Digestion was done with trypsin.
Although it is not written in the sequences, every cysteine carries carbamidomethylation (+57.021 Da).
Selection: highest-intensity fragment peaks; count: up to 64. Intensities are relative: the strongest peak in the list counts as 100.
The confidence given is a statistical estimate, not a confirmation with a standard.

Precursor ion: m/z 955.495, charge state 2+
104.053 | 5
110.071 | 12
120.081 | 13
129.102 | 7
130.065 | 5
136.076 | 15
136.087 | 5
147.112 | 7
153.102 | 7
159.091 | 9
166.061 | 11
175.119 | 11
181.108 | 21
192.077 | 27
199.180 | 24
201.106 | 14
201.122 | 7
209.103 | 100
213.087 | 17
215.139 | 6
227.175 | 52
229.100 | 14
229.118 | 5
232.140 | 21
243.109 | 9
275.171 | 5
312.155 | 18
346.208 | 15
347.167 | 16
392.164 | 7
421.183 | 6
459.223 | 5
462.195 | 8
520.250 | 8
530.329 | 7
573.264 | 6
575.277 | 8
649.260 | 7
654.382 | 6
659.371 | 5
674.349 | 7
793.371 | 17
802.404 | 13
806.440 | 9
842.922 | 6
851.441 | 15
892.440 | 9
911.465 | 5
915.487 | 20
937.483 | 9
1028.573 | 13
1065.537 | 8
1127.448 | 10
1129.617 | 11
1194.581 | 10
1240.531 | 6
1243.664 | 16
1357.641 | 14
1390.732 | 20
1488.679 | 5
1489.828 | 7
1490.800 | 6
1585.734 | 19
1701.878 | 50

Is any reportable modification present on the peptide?
Negative.

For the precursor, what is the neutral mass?
Using (m/z − 1.00728) × 2, the mass is 1908.975 Da.

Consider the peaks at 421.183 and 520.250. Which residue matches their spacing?
Observed difference: 99.067. Matching residue: valine (V). Residue mass: 99.068.

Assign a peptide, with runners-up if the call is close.
  AHPDVFNTLLQVLDDGR: 0.99

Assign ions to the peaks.
mz,ion
110.071,immonium H
120.081,immonium F
175.119,y1+
181.108,a2+
199.180,internal-LL-CO
201.122,internal-LD-CO
209.103,b2+
213.087,internal-PD
215.139,internal-TL
227.175,internal-LL
229.118,internal-LD
232.140,y2+
312.155,internal-PDV
347.167,y3+
421.183,b4+
459.223,internal-PDVF
462.195,y4+
520.250,b5+
573.264,internal-PDVFN
575.277,y5+
674.349,y6+
802.404,y7+
842.922,y15-NH3++
851.441,y15++
911.465,y16-NH3++
915.487,y8+
1028.573,y9+
1129.617,y10+
1243.664,y11+
1390.732,y12+
1701.878,y15+

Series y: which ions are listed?
y1, y2, y3, y4, y5, y6, y7, y8, y9, y10, y11, y12 and y15.